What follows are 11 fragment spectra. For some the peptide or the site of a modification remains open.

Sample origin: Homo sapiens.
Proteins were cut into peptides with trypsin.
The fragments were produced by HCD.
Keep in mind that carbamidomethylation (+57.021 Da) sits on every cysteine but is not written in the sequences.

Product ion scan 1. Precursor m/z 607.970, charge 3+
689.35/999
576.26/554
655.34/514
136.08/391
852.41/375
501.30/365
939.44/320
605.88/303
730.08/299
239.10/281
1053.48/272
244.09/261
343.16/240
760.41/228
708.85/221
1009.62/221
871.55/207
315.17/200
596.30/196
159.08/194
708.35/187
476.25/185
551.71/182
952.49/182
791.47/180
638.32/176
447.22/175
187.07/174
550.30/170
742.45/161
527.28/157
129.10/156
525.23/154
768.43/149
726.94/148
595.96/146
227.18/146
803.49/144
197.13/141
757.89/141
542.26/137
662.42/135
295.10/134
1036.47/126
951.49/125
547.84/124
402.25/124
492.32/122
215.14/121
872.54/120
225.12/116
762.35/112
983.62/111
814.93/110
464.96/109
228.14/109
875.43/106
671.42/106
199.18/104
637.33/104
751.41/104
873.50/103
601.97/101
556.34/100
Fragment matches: 447.22: y4; 576.26: y5 +E; 689.35: y6 +I; 852.41: y7 +Y; 939.44: y8 +S; 1053.48: y9 +N; 542.26: b5; 655.34: b6 +L; 768.43: b7 +L; 129.10: y1-H2O; 315.17: y3-H2O; 1036.47: y9-NH3; 225.12: b2-NH3; 525.23: b5-NH3; 637.33: b6-H2O; 638.32: b6-NH3; 751.41: b7-NH3; 951.49: b9-H2O; 159.08: int EG-CO; 187.07: int EG; 199.18: int LL-CO; 227.18: int LL; 228.14: int LN; 244.09: int QD; 136.08: imm. Y; 952.49: b9-H2O isotope
Best candidate: QLGQDLLNSYIENEGK at M+1
ID confidence: probable
PTMs: none
Matched intensity: 50%
Bond coverage: 8 of 15
Protein's organism: Homo sapiens

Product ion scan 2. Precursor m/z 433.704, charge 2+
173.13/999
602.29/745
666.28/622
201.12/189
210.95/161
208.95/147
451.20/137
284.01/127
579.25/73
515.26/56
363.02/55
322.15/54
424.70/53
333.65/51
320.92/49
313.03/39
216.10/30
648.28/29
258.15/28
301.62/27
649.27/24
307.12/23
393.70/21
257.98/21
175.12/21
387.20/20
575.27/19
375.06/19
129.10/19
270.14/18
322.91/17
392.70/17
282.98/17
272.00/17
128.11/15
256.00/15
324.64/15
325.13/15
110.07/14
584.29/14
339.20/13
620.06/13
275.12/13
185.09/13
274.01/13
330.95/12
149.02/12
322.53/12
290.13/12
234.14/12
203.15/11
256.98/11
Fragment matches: 175.12: y1 +R; 322.15: y2 +M[Oxidation]; 451.20: y3 +E; 579.25: y4 +Q; 290.13: y4^2+; 666.28: y5 +S; 333.65: y5^2+; 201.12: b2 +SL; 258.15: y2-CH4SO; 387.20: y3-CH4SO; 515.26: y4-CH4SO; 602.29: y5-CH4SO; 648.28: y5-H2O; 324.64: y5-H2O^2+; 325.13: y5-NH3^2+; 270.14: b3-H2O; 173.13: a2; 424.70: p-H2O^2+; 216.10: int SQ
Best candidate: SLSQEM[Oxidation]R
ID confidence: confident
PTMs: oxidation on M6
Matched intensity: 76%
Bond coverage: 5 of 6
Protein's organism: Homo sapiens

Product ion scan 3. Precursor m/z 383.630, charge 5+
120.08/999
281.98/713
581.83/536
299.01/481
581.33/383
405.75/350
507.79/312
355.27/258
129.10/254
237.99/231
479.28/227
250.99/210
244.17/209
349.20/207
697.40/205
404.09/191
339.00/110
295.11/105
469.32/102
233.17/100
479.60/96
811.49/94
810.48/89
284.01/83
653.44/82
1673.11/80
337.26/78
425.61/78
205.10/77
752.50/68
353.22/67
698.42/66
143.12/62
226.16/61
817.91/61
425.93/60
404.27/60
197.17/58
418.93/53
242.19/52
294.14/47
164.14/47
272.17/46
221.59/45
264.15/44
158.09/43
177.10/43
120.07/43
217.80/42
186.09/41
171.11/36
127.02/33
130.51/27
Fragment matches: 244.17: y2 +PK; 469.32: y4 +PK; 697.40: y6 +NN; 349.20: y6^2+; 810.48: y7 +I; 405.75: y7^2+; 479.28: y8^2+ +F; 507.79: y9^2+ +G; 581.33: y10^2+ +F; 242.19: b2 +KI; 355.27: b3 +I; 653.44: b6 +LNA; 752.50: b7 +V; 129.10: y1-H2O; 226.16: y2-H2O; 337.26: b3-H2O; 143.12: int AV-CO; 158.09: int NA-CO; 171.11: int AV; 177.10: int FG-CO; 186.09: int NA; 205.10: int FG; 120.08: imm. F; 581.83: y10^2+ isotope; 811.49: y7 isotope
Best candidate: KIILNAVFGFINNPKPK at M+1
ID confidence: possible
Alternatives: KIILN[Deamidated]AVFGFINNPKPK - unlikely
The 1 Da shift has two readings: isotope or deamidation.
Protein's organism: Homo sapiens

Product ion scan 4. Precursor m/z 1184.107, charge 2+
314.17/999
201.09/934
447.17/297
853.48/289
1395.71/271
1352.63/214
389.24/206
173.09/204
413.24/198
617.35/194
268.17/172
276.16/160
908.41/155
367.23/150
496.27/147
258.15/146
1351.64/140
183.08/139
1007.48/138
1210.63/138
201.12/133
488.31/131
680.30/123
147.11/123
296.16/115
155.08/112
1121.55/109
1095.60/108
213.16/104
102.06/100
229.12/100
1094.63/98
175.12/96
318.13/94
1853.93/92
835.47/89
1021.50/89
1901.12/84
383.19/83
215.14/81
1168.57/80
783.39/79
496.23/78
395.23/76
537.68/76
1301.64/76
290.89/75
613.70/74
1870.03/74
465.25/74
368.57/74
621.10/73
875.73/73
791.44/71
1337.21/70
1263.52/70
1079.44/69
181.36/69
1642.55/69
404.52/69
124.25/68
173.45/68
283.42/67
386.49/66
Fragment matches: 147.11: y1 +K; 276.16: y2 +Q[Deamidated]; 389.24: y3 +L; 488.31: y4 +V; 617.35: y5 +E; 853.48: y7 +HV; 1095.60: y9 +LE; 1210.63: y10 +D; 1395.71: y12 +GQ; 1853.93: y16; 201.09: b2 +EA; 314.17: b3 +I; 413.24: b4 +V; 258.15: y2-H2O; 835.47: y7-H2O; 183.08: b2-H2O; 296.16: b3-H2O; 395.23: b4-H2O; 496.27: b5-H2O; 102.06: a1; 173.09: a2; 201.12: int VT; 213.16: int IV; 229.12: int DL; 318.13: int TSE; 447.17: int TSEE
Best candidate: EAIVTSEELGQDLEHVEVLQ[Deamidated]K
ID confidence: confident
PTMs: deamidation on Q20
Matched intensity: 61%
Bond coverage: 13 of 20
Protein's organism: Homo sapiens

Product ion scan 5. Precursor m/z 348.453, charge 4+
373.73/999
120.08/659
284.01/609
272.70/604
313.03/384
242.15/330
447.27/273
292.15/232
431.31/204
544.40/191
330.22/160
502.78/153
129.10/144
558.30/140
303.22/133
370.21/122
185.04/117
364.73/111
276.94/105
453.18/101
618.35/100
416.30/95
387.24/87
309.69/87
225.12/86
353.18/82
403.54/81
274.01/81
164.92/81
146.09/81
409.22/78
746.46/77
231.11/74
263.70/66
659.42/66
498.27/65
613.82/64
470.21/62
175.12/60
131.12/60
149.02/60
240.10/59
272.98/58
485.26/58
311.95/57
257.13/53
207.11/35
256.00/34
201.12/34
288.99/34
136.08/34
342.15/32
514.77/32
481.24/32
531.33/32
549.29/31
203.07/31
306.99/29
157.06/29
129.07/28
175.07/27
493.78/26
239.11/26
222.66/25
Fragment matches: 303.22: y2 +RK; 431.31: y3 +K; 544.40: y4 +L; 272.70: y4^2+; 659.42: y5 +D; 330.22: y5^2+; 746.46: y6 +S; 373.73: y6^2+; 447.27: y7^2+ +F; 242.15: b2 +IQ; 370.21: b3 +Q; 498.27: b4 +Q; 129.10: y1-H2O; 364.73: y6-H2O^2+; 502.78: y8-NH3^2+; 225.12: b2-NH3; 353.18: b3-NH3; 481.24: b4-NH3; 175.07: int SD-CO; 203.07: int SD; 257.13: int QQ; 120.08: imm. F
Best candidate: IQQQFSDLKRK
ID confidence: confident
PTMs: none
Matched intensity: 56%
Bond coverage: 8 of 10
Protein's organism: Homo sapiens

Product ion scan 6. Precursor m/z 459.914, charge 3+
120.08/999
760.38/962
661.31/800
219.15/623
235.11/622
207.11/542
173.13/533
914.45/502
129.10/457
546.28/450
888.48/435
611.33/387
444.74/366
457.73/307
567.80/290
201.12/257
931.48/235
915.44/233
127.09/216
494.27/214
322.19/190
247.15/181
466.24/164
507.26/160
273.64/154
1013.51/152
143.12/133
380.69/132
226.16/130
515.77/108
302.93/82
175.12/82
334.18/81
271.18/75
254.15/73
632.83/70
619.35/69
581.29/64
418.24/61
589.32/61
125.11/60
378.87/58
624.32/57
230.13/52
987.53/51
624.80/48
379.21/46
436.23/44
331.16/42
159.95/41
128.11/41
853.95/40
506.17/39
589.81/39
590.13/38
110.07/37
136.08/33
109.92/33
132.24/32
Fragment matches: 175.12: y1 +R; 322.19: y2 +F; 230.13: y3^2+ +H; 546.28: y4 +S; 273.64: y4^2+; 661.31: y5 +D; 331.16: y5^2+; 760.38: y6 +V; 380.69: y6^2+; 888.48: y7 +K; 444.74: y7^2+; 987.53: y8 +V; 494.27: y8^2+; 567.80: y9^2+ +F; 378.87: y9^3+; 611.33: y10^2+ +S; 436.23: y7-NH3^2+; 129.10: a1; 207.11: int SF-CO; 219.15: int FV-CO; 235.11: int SF; 247.15: int FV; 334.18: int SFV; 110.07: imm. H; 120.08: imm. F
Best candidate: [Carbamyl]-LSFVKVDSHFR
ID confidence: confident
PTMs: carbamylation on the N-terminus
Matched intensity: 66%
Bond coverage: 10 of 10
Protein's organism: Homo sapiens

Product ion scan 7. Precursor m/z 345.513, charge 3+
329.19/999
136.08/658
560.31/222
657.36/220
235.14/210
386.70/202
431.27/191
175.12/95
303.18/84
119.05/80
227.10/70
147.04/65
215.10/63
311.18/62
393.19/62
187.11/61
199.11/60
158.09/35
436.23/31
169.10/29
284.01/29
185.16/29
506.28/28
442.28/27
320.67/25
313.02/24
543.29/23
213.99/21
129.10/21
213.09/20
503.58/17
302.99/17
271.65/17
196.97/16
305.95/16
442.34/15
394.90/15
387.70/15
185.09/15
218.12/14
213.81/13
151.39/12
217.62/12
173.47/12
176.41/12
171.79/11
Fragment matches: 175.12: y1 +R; 303.18: y2 +Q; 431.27: y3 +K; 560.31: y4 +E; 657.36: y5 +P; 329.19: y5^2+; 386.70: y6^2+ +D; 436.23: y7^2+ +V; 158.09: y1-NH3; 543.29: y4-NH3; 271.65: y4-H2O^2+; 320.67: y5-NH3^2+; 235.14: a2; 185.09: int DP-CO; 187.11: int VD-CO; 199.11: int PE-CO; 213.09: int DP; 215.10: int VD; 227.10: int PE; 136.08: imm. Y
Best candidate: YVDPEKQR
ID confidence: confident
PTMs: none
Matched intensity: 83%
Bond coverage: 7 of 7
Protein's organism: Homo sapiens

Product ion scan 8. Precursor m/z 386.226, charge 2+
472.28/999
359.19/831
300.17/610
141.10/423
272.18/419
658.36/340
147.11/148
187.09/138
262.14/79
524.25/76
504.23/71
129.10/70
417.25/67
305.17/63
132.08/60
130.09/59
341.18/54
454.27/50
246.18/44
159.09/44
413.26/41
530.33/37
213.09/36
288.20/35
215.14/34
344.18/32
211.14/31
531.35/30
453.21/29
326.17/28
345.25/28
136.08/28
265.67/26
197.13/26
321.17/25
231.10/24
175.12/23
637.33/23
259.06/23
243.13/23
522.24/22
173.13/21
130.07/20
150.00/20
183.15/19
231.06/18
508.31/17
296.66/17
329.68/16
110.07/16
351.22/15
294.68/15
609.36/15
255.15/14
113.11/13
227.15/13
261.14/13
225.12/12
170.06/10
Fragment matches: 147.11: y1 +K; 262.14: y2 +D; 359.19: y3 +P; 472.28: y4 +I; 658.36: y5 +W; 329.68: y5^2+; 300.17: b2 +LW; 413.26: b3 +I; 129.10: y1-H2O; 130.09: y1-NH3; 341.18: y3-H2O; 454.27: y4-H2O; 321.17: y5-NH3^2+; 272.18: a2; 183.15: int IP-CO; 211.14: int IP; 213.09: int PD; 326.17: int IPD; 159.09: imm. W
Best candidate: LWIPDK
ID confidence: confident
PTMs: none
Matched intensity: 70%
Bond coverage: 5 of 5
Protein's organism: Homo sapiens

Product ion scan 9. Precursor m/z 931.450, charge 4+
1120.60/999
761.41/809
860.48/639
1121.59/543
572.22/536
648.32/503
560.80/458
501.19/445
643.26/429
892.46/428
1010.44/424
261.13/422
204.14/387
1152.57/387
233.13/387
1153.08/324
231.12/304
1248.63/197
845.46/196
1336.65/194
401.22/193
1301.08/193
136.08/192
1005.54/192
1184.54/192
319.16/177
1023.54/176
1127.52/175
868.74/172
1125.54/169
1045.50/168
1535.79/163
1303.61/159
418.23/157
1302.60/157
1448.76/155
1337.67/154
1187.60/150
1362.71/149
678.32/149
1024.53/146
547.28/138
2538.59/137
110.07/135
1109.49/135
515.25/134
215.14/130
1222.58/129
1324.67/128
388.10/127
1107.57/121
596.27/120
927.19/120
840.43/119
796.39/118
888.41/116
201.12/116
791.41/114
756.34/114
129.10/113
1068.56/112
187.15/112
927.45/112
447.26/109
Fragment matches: 204.14: y2 +GK; 319.16: y3 +D; 418.23: y4 +V; 547.28: y5 +E; 648.32: y6 +T; 761.41: y7 +L; 860.48: y8 +V; 1023.54: y9 +Y; 1120.60: y10 +P; 560.80: y10^2+; 1152.57: y21^2+; 129.10: y1-H2O; 1005.54: y9-H2O; 927.19: p-NH3^4+; 401.22: int WLT; 110.07: imm. H; 136.08: imm. Y
Best candidate: [Acetyl]-GTVCFYGHLDVQPADRGDGWLTDPYVLTEVDGK
ID confidence: probable
PTMs: acetylation on the N-terminus
Matched intensity: 38%
Bond coverage: 10 of 32
Protein's organism: Homo sapiens

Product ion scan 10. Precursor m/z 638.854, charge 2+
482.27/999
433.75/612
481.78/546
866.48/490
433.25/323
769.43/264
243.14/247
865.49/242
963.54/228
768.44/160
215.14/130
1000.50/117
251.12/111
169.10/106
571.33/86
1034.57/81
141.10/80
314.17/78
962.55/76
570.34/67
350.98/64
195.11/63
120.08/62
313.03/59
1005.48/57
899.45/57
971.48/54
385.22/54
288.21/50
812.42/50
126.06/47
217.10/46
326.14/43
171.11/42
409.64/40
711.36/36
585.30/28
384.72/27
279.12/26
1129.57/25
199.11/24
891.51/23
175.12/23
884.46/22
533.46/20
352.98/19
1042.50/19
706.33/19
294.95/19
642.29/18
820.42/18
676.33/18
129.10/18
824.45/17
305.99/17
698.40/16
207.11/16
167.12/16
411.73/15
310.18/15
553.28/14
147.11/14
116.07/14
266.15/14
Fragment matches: 175.12: y1 +R; 288.21: y2 +L; 571.33: y5 +PGQ[Deamidated]; 769.43: y7 +PT; 385.22: y7^2+; 866.48: y8 +P; 433.75: y8^2+; 963.54: y9 +P; 482.27: y9^2+; 1034.57: y10 +A; 243.14: b2 +LE; 314.17: b3 +A; 971.48: b10-H2O; 215.14: a2; 141.10: int AP-CO; 167.12: int PP-CO; 169.10: int AP; 171.11: int PT-CO; 195.11: int PP; 199.11: int PT; 266.15: int APP
Best candidate: LEAPPPTPGQ[Deamidated]LR
ID confidence: confident
PTMs: deamidation on Q10
Matched intensity: 58%
Bond coverage: 7 of 11
Protein's organism: Homo sapiens

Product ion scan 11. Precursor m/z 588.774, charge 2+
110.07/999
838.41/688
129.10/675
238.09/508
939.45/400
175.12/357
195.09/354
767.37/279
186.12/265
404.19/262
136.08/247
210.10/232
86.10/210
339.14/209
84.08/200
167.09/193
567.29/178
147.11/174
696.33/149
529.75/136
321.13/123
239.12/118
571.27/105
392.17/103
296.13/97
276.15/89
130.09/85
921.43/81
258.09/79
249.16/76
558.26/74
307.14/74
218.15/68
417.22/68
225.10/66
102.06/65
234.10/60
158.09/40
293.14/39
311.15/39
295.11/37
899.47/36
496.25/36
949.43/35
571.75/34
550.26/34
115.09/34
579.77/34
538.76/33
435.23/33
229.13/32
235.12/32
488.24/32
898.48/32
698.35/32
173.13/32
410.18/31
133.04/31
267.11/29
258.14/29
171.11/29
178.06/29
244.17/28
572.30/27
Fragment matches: 175.12: y1 +R; 496.25: y4 +SYA; 567.29: y5 +A; 696.33: y6 +E; 767.37: y7 +A; 838.41: y8 +A; 939.45: y9 +T; 538.76: y10^2+ +H; 238.09: b2 +[Carbamyl]-GH; 339.14: b3 +T; 410.18: b4 +A; 158.09: y1-NH3; 229.13: y2-NH3; 550.26: y5-NH3; 529.75: y10-H2O^2+; 321.13: b3-H2O; 392.17: b4-H2O; 210.10: a2; 311.15: a3; 579.77: p-H2O^2+; 102.06: imm. E; 110.07: imm. H; 136.08: imm. Y
Best candidate: [Carbamyl]-GHTAAEASYAR
ID confidence: confident
PTMs: carbamylation on the N-terminus
Matched intensity: 55%
Bond coverage: 8 of 10
Protein's organism: Homo sapiens